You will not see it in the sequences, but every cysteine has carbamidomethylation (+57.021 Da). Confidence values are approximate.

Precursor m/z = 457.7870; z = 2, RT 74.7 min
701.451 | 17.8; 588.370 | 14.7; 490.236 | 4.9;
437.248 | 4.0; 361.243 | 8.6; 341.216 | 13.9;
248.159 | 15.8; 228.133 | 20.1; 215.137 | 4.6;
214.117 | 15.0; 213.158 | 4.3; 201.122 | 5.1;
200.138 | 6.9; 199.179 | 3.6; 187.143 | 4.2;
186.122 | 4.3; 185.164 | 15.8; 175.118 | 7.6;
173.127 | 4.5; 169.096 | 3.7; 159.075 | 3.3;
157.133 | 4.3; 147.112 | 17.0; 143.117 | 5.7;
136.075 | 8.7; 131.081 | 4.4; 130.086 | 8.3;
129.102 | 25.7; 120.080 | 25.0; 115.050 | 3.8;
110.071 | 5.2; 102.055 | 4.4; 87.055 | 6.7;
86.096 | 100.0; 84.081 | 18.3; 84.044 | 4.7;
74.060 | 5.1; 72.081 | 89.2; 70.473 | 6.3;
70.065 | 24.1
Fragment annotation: 147.112 [y(1)] | 248.159 [y(2)] | 361.243 [y(3)] | 588.370 [y(5)] | 701.451 [y(6)] | 214.117 [b(2)] | 129.102 [y(1)-H2O] | 130.086 [y(1)-NH3] | 87.055 [a(1)] | 186.122 [a(2)] | 185.164 [internal VL-CO] | 187.143 [internal IT-CO] | 200.138 [internal LN-CO] | 213.158 [internal VL] | 215.137 [internal IT] | 228.133 [internal LN] | 341.216 [internal LNI] | 72.081 [immonium V] | 74.060 [immonium T] | 84.081 [immonium K-NH3] | 86.096 [immonium L/I]
Top candidate: NVLNIITK
Chance of being right: 98%
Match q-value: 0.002

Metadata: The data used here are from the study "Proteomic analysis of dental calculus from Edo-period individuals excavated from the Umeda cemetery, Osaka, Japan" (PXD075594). Sample conditions: organism: Homo sapiens; material: dental calculus (archaeological). The proteins had been digested by trypsin. MS instrument: Q Exactive Plus | fragmentation: HCD.